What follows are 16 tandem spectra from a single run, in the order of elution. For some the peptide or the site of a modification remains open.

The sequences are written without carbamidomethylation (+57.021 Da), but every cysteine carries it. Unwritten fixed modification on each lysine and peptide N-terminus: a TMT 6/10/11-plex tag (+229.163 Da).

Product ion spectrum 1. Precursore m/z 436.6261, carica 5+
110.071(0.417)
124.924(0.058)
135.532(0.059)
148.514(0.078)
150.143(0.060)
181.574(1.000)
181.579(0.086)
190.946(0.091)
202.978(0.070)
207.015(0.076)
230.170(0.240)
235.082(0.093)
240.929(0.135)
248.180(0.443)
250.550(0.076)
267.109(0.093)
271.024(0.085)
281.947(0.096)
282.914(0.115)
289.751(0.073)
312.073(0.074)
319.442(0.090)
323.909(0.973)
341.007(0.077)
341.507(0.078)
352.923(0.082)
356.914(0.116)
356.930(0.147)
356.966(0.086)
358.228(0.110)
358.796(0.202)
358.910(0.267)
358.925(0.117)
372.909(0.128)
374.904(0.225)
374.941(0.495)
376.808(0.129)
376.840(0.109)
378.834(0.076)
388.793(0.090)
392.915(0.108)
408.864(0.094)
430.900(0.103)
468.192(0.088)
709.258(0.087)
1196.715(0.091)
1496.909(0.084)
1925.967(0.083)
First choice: no peptide assigned

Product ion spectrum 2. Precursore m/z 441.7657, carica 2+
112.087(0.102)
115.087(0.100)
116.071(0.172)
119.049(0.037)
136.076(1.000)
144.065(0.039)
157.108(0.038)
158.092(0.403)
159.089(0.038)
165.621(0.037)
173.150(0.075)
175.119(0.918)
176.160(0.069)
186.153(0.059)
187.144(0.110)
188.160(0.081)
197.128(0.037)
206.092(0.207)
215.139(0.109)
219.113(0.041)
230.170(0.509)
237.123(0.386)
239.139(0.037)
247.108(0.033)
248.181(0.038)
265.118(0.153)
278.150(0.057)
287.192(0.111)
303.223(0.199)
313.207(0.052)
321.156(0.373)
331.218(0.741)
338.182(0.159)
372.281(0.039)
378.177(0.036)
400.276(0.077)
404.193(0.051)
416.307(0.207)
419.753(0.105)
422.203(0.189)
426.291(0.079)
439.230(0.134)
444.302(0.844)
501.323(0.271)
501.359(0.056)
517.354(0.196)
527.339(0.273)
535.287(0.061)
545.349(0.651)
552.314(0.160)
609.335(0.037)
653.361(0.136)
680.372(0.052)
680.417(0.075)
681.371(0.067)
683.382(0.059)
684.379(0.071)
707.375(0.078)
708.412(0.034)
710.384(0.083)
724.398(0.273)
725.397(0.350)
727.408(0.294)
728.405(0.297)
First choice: not identified

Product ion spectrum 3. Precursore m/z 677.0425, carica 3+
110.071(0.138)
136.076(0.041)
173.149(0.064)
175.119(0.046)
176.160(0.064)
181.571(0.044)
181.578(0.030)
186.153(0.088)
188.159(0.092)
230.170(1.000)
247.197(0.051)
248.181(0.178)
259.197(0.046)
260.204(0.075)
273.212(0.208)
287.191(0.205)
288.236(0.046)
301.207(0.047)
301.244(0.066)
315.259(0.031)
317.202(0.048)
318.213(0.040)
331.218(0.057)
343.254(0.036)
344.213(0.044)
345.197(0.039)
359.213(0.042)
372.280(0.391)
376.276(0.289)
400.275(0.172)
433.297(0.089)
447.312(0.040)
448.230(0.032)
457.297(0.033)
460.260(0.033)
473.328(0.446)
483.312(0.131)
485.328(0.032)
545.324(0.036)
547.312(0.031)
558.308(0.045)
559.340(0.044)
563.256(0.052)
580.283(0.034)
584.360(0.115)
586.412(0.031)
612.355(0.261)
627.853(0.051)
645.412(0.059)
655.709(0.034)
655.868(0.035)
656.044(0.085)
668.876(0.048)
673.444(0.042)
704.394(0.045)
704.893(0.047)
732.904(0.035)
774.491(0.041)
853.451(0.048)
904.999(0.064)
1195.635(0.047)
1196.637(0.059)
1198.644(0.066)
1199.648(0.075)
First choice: GIM[+15.9949]EPPNRDTSLPK
Estimated probability: 0.95
Modified residues: oxidation on M3; Calculated monoisotopic mass: 2028.1080 Da; Cleavages seen: 8 of 13
Fragment annotation:
intact tag 230.170
y2 473.328
a2 372.280
y1 376.276
b4-CH4SO 612.355
b1 287.191
b2 400.275
b3-CH4SO 483.312
y10-NH3^2+ 668.876
a1 259.197
y4 673.444
y5 774.491
y11-H2O^2+ 732.904
precursor-CH4SO^3+ 655.709
internal PPNRD 580.283
y3 586.412
b3 547.312

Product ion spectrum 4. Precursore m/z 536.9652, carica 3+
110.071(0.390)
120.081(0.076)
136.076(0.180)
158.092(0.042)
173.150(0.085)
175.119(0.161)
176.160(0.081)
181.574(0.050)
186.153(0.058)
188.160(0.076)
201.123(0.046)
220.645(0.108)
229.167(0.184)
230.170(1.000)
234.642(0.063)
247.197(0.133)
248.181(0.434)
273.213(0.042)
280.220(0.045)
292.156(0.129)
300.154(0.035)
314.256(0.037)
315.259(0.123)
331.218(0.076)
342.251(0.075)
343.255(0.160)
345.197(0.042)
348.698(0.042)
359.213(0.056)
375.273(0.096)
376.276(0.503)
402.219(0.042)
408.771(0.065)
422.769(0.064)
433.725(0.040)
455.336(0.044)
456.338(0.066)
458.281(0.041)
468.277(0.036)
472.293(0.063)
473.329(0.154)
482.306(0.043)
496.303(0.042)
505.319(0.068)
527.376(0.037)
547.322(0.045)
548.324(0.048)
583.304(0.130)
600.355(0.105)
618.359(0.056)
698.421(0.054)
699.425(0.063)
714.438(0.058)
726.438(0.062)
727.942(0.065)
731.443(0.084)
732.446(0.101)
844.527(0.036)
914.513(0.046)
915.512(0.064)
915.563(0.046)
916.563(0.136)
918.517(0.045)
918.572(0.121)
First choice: no confident match

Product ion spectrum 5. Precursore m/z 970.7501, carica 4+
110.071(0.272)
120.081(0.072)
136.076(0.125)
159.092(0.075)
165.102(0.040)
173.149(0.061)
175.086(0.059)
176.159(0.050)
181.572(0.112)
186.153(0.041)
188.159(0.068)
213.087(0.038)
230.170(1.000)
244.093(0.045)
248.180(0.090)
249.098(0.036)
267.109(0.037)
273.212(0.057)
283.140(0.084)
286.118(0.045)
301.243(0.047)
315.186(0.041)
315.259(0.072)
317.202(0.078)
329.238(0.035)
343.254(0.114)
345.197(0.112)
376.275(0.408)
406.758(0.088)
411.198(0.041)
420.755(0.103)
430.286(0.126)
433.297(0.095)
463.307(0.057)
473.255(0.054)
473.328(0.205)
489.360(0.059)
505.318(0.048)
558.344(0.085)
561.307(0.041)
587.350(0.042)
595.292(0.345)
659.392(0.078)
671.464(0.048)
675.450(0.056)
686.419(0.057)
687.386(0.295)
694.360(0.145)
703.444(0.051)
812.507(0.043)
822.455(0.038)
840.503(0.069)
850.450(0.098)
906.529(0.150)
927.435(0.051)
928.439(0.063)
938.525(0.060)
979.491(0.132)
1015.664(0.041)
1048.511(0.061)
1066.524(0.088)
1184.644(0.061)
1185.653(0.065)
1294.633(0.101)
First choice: no reliable match

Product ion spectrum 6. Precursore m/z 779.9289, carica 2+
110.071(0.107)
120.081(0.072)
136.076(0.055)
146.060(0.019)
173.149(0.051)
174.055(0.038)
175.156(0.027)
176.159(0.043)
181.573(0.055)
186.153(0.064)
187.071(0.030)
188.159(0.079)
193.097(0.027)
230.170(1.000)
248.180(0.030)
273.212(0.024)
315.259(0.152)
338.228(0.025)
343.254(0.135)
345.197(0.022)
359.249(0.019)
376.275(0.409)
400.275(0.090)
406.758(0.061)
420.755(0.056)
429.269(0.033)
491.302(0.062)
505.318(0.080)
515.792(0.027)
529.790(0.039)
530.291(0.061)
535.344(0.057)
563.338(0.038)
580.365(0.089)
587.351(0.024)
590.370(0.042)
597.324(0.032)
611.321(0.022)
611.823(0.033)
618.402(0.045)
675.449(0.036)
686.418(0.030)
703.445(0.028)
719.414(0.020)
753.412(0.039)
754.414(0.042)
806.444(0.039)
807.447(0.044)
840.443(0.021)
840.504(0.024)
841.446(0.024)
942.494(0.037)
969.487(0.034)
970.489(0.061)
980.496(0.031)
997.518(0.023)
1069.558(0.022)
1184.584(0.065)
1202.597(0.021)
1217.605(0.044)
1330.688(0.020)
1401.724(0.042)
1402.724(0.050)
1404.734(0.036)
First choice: unknown

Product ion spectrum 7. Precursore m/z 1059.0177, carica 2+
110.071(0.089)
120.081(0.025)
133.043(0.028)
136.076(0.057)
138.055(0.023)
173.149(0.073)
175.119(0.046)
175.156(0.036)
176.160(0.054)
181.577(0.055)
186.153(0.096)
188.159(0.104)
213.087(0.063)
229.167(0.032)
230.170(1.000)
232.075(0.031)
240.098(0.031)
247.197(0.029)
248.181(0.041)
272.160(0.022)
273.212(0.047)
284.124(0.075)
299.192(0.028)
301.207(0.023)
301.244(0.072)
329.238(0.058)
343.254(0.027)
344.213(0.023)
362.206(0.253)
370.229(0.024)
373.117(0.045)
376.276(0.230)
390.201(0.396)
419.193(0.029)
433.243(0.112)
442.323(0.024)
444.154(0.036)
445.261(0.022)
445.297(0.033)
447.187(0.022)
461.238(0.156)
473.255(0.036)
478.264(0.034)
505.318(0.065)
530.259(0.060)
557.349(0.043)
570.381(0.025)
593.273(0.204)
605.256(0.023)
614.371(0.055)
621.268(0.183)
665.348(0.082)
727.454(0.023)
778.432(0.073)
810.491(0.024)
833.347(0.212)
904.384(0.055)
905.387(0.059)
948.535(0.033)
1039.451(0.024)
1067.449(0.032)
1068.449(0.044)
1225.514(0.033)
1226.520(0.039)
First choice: not identified
Part of the spectrum fits: CACPDAYTGILCEK, charge 2, m/z 1058.52; its peaks: y1 376.276, b2 461.238, y2 505.318, b3 621.268, y3 665.348, y4 778.432, b5 833.347, b6 904.384, y6 948.535, b7 1067.449, b9 1225.514

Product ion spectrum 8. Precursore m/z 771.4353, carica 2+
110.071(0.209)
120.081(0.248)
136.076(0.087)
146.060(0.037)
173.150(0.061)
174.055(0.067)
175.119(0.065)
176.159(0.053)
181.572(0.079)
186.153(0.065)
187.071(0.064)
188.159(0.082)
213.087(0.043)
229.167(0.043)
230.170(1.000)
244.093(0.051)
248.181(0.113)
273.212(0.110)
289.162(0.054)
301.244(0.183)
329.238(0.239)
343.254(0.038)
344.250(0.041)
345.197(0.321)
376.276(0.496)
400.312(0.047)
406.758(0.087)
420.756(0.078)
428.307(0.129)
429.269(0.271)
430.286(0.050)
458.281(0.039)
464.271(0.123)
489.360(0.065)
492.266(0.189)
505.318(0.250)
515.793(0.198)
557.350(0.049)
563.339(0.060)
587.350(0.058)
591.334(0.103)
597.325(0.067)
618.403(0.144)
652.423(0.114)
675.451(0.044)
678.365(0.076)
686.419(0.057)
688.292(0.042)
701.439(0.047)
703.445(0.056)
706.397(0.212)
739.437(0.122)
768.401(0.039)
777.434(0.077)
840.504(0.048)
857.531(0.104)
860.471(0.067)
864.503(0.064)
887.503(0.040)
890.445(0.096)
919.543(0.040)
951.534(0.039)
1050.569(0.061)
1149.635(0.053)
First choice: DFVSPDYLK
Estimated probability: 0.90
Modified residues: only the fixed ones; Calculated monoisotopic mass: 1540.8543 Da; Cleavages seen: 7 of 8
Fragment annotation:
intact tag 230.170
y1 376.276
b1 345.197
imm. F 120.081
b2 492.266
a2 464.271
y3 652.423
b3 591.334
b6 890.445
imm. Y 136.076
b4 678.365
y2 489.360
y5 864.503
a3 563.339
y6 951.534

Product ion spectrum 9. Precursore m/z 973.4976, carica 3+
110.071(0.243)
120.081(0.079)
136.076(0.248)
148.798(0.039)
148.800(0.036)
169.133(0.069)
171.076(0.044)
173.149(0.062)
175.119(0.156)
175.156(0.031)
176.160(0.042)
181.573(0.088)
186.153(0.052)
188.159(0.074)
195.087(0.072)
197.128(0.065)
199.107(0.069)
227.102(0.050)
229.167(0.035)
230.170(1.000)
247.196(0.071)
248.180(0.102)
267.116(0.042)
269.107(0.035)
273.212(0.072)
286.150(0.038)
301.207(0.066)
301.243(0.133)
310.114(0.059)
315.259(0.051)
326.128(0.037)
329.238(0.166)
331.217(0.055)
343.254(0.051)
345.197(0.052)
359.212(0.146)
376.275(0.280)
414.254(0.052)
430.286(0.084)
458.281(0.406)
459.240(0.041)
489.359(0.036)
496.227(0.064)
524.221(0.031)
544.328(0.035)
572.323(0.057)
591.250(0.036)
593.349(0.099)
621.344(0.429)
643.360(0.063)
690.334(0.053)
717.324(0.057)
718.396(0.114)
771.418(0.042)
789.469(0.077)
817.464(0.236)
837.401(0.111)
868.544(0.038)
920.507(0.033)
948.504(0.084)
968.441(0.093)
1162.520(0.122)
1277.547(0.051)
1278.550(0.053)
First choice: none found

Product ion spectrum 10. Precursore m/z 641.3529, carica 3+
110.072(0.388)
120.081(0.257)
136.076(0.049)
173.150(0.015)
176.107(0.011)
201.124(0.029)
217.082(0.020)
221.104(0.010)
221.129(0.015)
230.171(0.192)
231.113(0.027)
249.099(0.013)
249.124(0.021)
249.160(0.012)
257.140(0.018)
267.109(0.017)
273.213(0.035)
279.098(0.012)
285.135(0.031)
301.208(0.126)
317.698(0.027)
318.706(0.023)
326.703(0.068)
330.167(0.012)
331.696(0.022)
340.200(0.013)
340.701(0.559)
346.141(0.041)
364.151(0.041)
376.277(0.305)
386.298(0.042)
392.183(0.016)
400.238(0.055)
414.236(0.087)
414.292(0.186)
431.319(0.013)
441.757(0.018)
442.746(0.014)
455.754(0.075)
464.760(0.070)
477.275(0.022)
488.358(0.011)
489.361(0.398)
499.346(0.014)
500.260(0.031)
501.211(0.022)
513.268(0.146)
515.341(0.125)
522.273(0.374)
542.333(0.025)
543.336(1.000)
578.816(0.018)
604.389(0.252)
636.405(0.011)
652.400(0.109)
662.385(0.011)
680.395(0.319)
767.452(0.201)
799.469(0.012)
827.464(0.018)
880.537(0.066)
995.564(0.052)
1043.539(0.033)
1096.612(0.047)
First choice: not identified

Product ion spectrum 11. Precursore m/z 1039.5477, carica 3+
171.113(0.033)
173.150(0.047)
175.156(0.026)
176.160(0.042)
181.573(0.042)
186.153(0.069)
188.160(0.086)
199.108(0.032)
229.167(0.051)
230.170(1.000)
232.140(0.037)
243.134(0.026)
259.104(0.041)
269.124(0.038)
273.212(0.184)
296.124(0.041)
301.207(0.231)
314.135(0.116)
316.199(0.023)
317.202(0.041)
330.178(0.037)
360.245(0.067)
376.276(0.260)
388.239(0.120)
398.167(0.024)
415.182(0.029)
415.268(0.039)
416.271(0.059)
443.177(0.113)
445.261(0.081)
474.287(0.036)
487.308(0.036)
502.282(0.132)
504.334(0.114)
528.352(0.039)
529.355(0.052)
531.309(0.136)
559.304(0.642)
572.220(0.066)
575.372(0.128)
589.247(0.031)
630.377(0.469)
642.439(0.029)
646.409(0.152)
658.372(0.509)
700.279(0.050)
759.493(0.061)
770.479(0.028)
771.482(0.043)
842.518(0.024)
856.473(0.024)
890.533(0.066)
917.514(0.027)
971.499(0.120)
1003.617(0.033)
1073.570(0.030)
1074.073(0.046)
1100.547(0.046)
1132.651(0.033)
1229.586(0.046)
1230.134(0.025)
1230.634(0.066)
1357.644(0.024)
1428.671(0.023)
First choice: unknown

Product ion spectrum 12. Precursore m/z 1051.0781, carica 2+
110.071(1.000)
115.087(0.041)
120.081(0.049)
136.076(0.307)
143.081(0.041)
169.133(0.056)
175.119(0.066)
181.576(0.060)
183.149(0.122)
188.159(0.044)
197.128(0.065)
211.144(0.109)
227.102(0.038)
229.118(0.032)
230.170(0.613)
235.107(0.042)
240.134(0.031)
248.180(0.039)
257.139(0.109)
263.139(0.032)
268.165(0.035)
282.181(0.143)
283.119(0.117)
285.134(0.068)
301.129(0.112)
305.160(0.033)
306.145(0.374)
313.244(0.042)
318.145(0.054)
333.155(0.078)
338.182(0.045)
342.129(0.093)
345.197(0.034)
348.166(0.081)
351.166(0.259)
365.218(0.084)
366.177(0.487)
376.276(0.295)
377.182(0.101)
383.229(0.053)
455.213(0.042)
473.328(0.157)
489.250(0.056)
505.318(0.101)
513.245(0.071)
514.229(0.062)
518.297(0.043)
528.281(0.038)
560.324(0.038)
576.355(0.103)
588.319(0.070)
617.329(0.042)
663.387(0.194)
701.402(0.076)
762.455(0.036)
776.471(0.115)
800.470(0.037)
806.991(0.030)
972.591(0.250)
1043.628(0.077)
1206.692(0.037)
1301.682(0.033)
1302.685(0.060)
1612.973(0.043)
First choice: DGSVLVPAALQPYLGTDR
Estimated probability: 0.30
Fragment annotation:
intact tag 230.170
imm. Y 136.076
b5 701.402
b4 588.319
y1 175.119
b3 489.250
a4 560.324
b6 800.470
b1 345.197
y12 1301.682

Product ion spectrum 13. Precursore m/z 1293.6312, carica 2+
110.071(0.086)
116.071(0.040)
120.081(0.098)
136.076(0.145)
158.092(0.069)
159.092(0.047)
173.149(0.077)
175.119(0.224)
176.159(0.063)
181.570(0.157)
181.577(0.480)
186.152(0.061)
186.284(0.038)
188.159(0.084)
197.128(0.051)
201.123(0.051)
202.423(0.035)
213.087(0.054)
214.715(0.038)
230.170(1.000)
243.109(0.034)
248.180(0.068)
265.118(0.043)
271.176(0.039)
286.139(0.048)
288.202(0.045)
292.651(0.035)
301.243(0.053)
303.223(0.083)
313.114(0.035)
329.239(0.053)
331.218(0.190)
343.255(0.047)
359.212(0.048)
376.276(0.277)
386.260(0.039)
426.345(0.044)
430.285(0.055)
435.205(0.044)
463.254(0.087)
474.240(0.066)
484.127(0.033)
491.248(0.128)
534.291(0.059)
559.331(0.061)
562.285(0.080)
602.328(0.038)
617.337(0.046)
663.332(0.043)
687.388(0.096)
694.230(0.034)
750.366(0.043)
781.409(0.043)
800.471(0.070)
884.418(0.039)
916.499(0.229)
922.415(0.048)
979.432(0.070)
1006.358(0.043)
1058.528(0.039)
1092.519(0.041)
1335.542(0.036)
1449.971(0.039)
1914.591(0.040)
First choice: unassigned

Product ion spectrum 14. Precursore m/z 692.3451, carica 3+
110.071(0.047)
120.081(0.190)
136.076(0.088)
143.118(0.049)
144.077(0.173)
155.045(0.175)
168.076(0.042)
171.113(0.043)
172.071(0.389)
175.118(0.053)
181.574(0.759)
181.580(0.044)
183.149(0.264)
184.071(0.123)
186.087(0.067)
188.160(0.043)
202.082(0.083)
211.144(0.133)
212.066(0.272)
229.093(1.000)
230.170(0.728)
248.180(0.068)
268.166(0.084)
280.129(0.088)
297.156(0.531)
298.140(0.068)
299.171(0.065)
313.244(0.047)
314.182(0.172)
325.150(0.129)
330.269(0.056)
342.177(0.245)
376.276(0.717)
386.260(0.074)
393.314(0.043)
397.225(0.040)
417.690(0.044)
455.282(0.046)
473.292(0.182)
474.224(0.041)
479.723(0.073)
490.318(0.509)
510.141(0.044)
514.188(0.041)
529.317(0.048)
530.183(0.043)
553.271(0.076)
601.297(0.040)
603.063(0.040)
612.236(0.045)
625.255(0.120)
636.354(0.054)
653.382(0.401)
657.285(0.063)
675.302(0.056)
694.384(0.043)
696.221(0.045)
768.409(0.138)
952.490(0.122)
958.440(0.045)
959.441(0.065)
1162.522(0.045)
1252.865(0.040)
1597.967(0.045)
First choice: no reliable match

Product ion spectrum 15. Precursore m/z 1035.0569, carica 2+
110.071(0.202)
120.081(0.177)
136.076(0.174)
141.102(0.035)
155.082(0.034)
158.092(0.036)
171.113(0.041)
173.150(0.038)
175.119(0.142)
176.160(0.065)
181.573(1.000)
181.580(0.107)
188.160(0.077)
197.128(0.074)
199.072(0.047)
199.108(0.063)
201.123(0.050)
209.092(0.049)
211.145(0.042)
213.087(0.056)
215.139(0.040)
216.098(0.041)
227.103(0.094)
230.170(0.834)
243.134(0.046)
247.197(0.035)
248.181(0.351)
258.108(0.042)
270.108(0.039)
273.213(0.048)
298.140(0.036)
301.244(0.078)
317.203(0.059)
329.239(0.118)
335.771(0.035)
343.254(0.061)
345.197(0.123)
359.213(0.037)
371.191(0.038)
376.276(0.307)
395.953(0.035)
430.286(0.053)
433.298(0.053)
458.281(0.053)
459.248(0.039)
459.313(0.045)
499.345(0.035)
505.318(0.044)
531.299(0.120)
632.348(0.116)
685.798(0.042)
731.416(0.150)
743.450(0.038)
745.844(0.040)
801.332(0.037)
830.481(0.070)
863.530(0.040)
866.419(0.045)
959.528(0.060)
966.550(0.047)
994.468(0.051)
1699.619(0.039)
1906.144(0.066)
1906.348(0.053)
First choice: unknown

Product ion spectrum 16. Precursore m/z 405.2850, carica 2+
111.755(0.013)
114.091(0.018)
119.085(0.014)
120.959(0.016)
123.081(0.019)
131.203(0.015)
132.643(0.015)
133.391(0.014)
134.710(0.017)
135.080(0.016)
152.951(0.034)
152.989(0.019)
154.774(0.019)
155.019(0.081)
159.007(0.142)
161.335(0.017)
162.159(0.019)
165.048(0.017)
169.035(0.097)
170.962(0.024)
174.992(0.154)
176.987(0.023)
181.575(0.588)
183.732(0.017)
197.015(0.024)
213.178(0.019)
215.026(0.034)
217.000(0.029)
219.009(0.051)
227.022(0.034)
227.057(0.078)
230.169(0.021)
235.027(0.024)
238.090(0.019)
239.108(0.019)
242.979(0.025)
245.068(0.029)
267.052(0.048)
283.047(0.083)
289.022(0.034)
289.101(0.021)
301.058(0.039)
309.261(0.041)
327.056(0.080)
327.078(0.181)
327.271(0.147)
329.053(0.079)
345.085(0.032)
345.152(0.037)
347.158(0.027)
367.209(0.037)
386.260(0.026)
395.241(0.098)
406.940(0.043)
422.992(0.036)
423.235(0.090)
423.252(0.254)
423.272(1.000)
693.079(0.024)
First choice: unknown

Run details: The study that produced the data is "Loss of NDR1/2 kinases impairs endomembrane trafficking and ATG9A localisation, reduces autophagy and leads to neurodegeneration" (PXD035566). The sample was obtained from Mus musculus. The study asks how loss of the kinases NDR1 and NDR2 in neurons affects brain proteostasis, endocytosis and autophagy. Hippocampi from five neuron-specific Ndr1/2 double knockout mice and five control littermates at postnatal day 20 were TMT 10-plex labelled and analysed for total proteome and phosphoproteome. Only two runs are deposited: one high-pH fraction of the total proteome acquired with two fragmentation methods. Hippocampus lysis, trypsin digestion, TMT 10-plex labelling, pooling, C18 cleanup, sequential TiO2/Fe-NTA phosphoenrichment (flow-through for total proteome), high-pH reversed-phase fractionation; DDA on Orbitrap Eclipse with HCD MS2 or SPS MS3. Peptides were produced with trypsin as the protease. MS/MS on Orbitrap Eclipse, fragmentation by HCD.